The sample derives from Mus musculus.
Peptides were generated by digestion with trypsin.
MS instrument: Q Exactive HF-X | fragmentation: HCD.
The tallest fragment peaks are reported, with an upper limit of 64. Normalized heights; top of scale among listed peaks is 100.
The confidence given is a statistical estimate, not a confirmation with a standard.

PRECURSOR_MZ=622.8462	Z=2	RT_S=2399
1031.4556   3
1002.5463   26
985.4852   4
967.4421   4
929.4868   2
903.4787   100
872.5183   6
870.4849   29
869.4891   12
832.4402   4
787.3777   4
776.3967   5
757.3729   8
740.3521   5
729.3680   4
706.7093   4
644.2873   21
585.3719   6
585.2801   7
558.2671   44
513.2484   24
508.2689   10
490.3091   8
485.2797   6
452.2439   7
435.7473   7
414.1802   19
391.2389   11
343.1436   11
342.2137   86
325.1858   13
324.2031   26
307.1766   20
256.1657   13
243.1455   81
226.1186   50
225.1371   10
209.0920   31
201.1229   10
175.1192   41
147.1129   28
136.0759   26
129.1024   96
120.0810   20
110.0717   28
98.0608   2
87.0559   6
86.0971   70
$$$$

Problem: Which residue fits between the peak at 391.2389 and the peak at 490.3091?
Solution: The distance between the peaks is 99.0702, which fits the residue mass of valine (V), 99.0684.

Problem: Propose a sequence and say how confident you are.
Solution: NKVPNMAVMIK 99%

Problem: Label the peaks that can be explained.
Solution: 147.1129 is y1+; 391.2389 is y3+; 490.3091 is y4+; 903.4787 is y8+; 452.2439 is y8++; 1002.5463 is y9+; 243.1455 is b2+; 342.2137 is b3+; 129.1024 is y1-H2O+; 225.1371 is b2-H2O+; 226.1186 is b2-NH3+; 324.2031 is b3-H2O+; 325.1858 is b3-NH3+; 87.0559 is a1+; 343.1436 is internal PNM; 414.1802 is internal PNMA; 513.2484 is internal PNMAV; 644.2873 is internal PNMAVM; 86.0971 is imm(L/I)

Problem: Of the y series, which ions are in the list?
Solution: y1, y3, y4, y8 and y9.